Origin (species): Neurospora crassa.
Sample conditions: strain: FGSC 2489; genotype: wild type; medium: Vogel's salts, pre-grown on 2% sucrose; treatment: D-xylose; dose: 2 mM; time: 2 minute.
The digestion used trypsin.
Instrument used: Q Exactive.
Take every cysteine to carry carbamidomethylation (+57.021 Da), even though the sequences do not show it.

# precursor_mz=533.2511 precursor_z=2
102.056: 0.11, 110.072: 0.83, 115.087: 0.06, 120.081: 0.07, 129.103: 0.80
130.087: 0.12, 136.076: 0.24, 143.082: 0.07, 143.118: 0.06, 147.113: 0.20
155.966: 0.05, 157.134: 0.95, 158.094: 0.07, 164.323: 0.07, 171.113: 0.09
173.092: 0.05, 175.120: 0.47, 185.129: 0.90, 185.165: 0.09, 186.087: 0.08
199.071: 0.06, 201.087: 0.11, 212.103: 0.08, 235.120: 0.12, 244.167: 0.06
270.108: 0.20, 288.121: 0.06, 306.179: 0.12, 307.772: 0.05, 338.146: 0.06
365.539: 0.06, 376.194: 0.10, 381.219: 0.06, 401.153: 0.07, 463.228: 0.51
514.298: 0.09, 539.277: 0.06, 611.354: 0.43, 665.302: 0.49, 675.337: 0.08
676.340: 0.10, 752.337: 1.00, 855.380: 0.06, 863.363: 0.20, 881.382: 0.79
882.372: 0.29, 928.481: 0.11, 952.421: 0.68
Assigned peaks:
175.120  y1 +R
376.194  y3 +SN
463.228  y4 +S
665.302  y6 +MA
752.337  y7 +S
881.382  y8 +E
952.421  y9 +A
185.129  b2 +IA
158.094  y1-NH3
863.363  y8-H2O
157.134  a2
173.092  AE-CO internal
201.087  AE internal
270.108  AES-H2O internal
288.121  AES internal
102.056  Imm-E
Rank 1: IAESMASSNR
Conf.: confident, 99%
Other candidates: none found
PTMs: none | Molecular formula: C41H72N14O17S | Calculated monoisotopic mass: 1064.4921 Da | Matched intensity: 58% | Cleavages seen: 7 of 9 | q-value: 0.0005 | From protein: Glycine cleavage system P protein (NCU02475, Q7SG89) | Position in protein: 156-165 | Species: Neurospora crassa | Measured neutral mass: 1064.488 Da | Residues whose order the peaks leave open: M5-A6, S8-N9